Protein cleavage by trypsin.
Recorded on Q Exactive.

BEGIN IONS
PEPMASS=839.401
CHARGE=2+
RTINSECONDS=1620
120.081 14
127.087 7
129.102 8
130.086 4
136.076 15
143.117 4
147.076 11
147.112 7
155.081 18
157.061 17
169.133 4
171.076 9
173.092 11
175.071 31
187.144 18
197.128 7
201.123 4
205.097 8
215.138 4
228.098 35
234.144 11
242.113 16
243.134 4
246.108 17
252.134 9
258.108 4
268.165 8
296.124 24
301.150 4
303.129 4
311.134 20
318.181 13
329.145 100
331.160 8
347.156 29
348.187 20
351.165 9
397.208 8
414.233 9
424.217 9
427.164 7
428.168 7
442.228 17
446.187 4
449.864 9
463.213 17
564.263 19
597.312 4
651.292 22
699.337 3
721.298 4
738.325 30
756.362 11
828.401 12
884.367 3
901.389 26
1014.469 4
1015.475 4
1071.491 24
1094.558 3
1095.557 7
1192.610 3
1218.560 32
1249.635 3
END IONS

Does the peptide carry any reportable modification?
The answer is no.

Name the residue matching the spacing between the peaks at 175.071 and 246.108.
The gap comes to 71.037. The residue that fits is alanine (A), residue mass 71.037.

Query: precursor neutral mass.
(m/z − 1.00728) × 2 = 1676.787 Da.

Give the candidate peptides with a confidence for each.
SSATIFGLYSSTDNSK 0.99

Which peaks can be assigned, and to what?
immonium F: 120.081
y1-H2O: 129.102
y1-NH3: 130.086
immonium Y: 136.076
a2: 147.076
y1: 147.112
int. AT-H2O: 155.081
b2-H2O: 157.061
int. AT: 173.092
b2: 175.071
int. TI-CO: 187.144
int. TI-H2O: 197.128
int. FG: 205.097
int. TI: 215.138
b3-H2O: 228.098
y2: 234.144
b3: 246.108
int. IFG: 318.181
b4-H2O: 329.145
y3-NH3: 331.160
b4: 347.156
y3: 348.187
b5-H2O: 442.228
y4-NH3: 446.187
y4: 463.213
y5: 564.263
y6: 651.292
y7-NH3: 721.298
y7: 738.325
y8-NH3: 884.367
y8: 901.389
y9: 1014.469
y9 isotope: 1015.475
y10: 1071.491
y11: 1218.560

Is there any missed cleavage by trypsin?
Missed cleavages: none.

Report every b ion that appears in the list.
b2, b3 and b4.